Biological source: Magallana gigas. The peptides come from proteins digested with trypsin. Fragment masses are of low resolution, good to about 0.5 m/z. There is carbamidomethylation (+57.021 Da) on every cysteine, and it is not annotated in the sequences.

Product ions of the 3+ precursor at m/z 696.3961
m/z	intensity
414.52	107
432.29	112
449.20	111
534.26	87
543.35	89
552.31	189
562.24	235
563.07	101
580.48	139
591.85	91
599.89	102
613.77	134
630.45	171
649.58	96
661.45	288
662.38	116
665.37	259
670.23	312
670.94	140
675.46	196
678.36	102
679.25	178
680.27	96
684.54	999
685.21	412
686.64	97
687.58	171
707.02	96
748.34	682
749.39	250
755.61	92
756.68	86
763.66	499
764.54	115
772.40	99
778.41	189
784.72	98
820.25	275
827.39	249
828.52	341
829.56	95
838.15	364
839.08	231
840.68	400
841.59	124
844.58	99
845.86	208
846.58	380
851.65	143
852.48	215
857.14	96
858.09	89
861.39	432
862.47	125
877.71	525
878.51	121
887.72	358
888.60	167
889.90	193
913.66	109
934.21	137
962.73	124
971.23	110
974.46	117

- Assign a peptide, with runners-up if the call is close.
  {"YGIDILNKPVLLSTQGIDK": "high, 99%"}

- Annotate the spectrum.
  y4 at 432.29; b4 at 449.20; a5 at 534.26; b5 at 562.24; b5 13C at 563.07; b11 2+ at 613.77; y6 or b12-H2O 2+ at 661.45; b12 2+ at 670.23; y13 2+ at 707.02; y7 at 748.34; y7 13C at 749.39; y14 2+ at 763.66; b7-NH3 at 772.40; b15 2+ at 828.52; b16 2+ at 857.14; y8 at 861.39; y8 13C at 862.47; y16 2+ at 877.71; b17 2+ at 913.66; y17 2+ at 934.21; b18 2+ at 971.23; y9 at 974.46

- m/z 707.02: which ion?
  Ion y13 2+ is the peak at m/z 707.02: the last 13 residues (NKPVLLSTQGIDK), charge 2+.

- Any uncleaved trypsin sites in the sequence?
  No.

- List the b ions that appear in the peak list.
  b4, b5, b11, b12, b15, b16, b17 and b18.

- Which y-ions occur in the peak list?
  y4, y7, y8, y9, y13, y14, y16 and y17.